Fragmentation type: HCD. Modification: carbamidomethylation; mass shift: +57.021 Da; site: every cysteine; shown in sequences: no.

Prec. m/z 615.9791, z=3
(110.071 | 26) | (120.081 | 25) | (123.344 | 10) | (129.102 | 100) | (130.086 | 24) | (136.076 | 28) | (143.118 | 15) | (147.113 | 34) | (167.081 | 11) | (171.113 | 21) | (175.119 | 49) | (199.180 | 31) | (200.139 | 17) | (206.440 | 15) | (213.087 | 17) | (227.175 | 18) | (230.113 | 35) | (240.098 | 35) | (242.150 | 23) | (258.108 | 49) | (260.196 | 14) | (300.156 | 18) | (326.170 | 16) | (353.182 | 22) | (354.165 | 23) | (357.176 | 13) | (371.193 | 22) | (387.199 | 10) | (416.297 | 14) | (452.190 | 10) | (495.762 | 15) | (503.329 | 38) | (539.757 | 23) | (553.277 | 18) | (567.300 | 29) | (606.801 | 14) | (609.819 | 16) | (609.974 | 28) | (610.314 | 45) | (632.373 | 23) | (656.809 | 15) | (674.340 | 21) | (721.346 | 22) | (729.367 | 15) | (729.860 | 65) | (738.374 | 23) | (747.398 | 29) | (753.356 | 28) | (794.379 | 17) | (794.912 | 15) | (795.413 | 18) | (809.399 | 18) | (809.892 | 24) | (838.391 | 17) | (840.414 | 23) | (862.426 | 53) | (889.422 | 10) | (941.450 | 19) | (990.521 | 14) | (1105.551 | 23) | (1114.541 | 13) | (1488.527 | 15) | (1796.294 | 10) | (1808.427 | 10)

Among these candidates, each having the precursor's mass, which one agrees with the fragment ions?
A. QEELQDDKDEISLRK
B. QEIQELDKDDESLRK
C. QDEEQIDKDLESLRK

Choice B, QEIQELDKDDESLRK. The b and y ion matches total 6 for A, 16 for B and 4 for C.

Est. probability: 99%
Fragment assignments: y_1-H2O 129.10 | y_1-NH3 130.09 | y_1 147.11 | y_3-NH3^2 200.14 | a_2 230.11 | b_2-H2O 240.10 | internal-IQ 242.15 | b_2 258.11 | b_3-H2O 353.18 | b_3-NH3 354.17 | b_3 371.19 | y_3 416.30 | y_8^2 495.76 | y_4 503.33 | y_9^2 553.28 | y_10^2 609.82 | prec-H2O^3 609.97 | prec-H2O^3 isotope 610.31 | y_5 632.37 | y_11^2 674.34 | y_12-H2O^2 729.37 | y_12-NH3^2 729.86 | y_12^2 738.37 | y_6 747.40 | y_13^2 794.91 | y_13^2 isotope 795.41 | b_7-H2O 838.39 | y_7 862.43 | y_8 990.52 | y_9 1105.55